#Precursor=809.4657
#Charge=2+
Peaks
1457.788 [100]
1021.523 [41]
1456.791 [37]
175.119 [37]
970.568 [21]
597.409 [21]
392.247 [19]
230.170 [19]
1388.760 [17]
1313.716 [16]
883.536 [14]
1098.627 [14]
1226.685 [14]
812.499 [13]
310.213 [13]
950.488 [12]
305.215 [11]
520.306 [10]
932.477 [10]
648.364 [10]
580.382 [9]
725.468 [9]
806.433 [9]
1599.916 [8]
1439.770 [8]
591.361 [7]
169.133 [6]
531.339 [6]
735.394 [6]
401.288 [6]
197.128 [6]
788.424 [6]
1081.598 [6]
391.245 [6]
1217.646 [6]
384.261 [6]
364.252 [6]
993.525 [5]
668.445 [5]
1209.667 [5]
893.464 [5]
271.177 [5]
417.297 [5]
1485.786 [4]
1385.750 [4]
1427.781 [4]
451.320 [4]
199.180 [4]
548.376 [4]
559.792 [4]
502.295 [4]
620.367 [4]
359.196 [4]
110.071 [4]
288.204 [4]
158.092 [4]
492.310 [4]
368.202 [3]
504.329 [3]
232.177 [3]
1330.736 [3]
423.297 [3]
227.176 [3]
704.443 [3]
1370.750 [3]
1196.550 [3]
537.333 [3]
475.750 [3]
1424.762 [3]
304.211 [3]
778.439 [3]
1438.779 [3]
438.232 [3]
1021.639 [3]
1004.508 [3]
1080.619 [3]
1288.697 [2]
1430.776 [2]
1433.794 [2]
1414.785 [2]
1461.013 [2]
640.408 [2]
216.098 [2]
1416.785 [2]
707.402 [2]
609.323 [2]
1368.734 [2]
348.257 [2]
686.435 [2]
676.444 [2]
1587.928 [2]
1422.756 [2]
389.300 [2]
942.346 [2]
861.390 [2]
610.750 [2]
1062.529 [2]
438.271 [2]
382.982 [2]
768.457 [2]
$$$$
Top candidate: (+304.21)-SQQSASGAPVLLR (0.99)
Modified residues: a TMTpro tag on the N-terminus
Calculated monoisotopic mass: 1616.9171 Da
Error: -0.1 ppm
Intensity explained: 54%
Bonds covered: 11 of 12
Measured neutral mass: 1616.917 Da
Peptide ends: one end was not made by the enzyme
Order not shown by the fragments: P9-V10
Peak annotations: 1021.523: b8, 175.119: y1, 970.568: y10, 597.409: y5, 392.247: b1, 883.536: y9, 1098.627: y11, 1226.685: y12, 812.499: y8, 310.213: int(PVL), 950.488: b7, 305.215: whole tag, 520.306: b2, 932.477: b7-H2O, 648.364: b3, 580.382: y5-NH3, 725.468: y7, 806.433: b5, 169.133: int(PV-CO), 735.394: b4, 401.288: y3, 197.128: int(PV), 788.424: b5-H2O, 1081.598: y11-NH3, 1217.646: b10, 384.261: y3-NH3, 364.252: a1, 993.525: a8, 668.445: y6, 1209.667: y12-NH3, 893.464: b6, 271.177: y2-NH3, 199.180: int(LL-CO), 502.295: b2-H2O, 620.367: a3, 288.204: y2, 158.092: y1-NH3, 492.310: a2, 1330.736: b11, 423.297: int(PVLL), 227.176: int(LL), 778.439: a5, 1080.619: y11-H2O, 216.098: int(QS), 707.402: a4

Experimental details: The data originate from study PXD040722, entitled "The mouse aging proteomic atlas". The sample is from Mus musculus. Protein cleavage by trypsin. The instrument was Orbitrap Fusion Lumos.